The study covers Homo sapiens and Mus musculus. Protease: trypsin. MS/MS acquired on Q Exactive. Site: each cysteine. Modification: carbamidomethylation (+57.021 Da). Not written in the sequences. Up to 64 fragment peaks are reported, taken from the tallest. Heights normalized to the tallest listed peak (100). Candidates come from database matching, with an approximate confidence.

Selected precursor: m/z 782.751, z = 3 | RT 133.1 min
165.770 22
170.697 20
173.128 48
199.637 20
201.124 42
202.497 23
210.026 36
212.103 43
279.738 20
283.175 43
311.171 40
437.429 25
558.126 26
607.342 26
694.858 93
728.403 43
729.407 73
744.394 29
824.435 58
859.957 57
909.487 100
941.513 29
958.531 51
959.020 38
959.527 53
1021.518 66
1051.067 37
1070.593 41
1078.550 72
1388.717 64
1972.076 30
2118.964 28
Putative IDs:
  QKAGYITPVPGGVGPMTVAMLMK (60%)
Neutral mass: 2345.231 Da
Explained peaks: 1021.518 (y9) | 1078.550 (y10) | 1388.717 (y14) | 694.858 (y14^2) | 744.394 (y15^2) | 958.531 (b9) | 311.171 (b3-17) | 941.513 (b9-17) | 212.103 (int PGG) | 959.527 (b9+i)